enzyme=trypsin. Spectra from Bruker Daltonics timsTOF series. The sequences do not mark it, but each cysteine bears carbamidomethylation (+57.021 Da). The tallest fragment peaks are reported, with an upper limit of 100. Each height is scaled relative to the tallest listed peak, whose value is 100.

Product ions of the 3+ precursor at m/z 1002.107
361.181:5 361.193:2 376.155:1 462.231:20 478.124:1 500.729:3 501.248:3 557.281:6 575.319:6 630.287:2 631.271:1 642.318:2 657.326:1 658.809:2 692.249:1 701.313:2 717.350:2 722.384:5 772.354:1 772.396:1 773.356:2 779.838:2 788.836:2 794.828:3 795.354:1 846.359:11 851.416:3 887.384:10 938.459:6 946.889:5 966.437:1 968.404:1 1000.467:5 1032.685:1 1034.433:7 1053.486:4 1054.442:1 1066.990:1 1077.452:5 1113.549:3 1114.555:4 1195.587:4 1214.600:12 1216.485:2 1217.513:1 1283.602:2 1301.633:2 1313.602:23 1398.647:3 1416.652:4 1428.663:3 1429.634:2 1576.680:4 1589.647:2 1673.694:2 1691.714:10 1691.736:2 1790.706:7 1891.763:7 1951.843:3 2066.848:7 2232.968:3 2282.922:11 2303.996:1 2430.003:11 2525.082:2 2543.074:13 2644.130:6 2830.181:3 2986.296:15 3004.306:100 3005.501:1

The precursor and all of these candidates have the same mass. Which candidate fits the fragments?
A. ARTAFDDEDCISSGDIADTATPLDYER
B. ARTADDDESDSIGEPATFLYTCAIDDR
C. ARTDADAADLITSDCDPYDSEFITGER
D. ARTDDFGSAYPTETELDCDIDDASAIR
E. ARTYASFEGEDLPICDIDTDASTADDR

Option C. Matches among the b and y ions: 1 for A, 2 for B, 36 for C, 1 for D and 1 for E.

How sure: 99%
Interpreted peaks: 361.181 y3, 462.231 y4, 478.124 int. SDCD, 500.729 b10^2+, 557.281 b11^2+, 575.319 y5, 630.287 b6, 642.318 b13-18^2+, 701.313 b7, 722.384 y6, 772.354 b8, 779.838 b15-18^2+, 788.836 b15^2+, 794.828 y13^2+, 846.359 b16^2+, 851.416 y7, 887.384 b9, 938.459 y8, 1000.467 b10, 1053.486 y9, 1077.452 b20^2+, 1113.549 b11, 1214.600 b12, 1283.602 b13-18, 1301.633 b13, 1313.602 y11, 1398.647 b14-18, 1416.652 b14, 1576.680 b15, 1673.694 b16-18, 1691.714 b16, 1790.706 y15, 1891.763 y16, 1951.843 b18, 2066.848 b19, 2232.968 y19, 2282.922 b21, 2303.996 y20, 2430.003 b22, 2525.082 b23-18, 2543.074 b23, 2644.130 b24, 2830.181 b26, 3004.306 precursor